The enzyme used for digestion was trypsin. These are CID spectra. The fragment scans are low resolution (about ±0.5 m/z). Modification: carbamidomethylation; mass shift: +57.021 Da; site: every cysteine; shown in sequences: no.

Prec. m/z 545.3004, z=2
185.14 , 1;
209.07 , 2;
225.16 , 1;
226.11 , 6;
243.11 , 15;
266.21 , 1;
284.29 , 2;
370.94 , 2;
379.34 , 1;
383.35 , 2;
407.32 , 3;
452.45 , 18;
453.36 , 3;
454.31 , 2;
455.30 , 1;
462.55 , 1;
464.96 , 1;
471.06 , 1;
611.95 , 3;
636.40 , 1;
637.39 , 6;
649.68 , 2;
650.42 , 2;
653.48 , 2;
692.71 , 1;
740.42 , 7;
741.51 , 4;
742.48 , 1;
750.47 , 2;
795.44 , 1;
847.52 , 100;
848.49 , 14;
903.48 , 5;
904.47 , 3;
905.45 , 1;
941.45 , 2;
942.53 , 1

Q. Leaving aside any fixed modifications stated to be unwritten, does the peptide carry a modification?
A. No modification to report.

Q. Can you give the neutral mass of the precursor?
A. Computed: 1088.586 Da. Method: (m/z − 1.00728) × 2.

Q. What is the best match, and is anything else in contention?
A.
- NQPITEFLK | firm, 99%

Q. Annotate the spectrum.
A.
407.32	y3
637.39	y5
750.47	y6
847.52	y7
243.11	b2
226.11	b2-NH3
848.49	y7 13C

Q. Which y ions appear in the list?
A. y3, y5, y6 and y7.

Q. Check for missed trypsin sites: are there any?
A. There are none.

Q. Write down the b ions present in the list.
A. b2.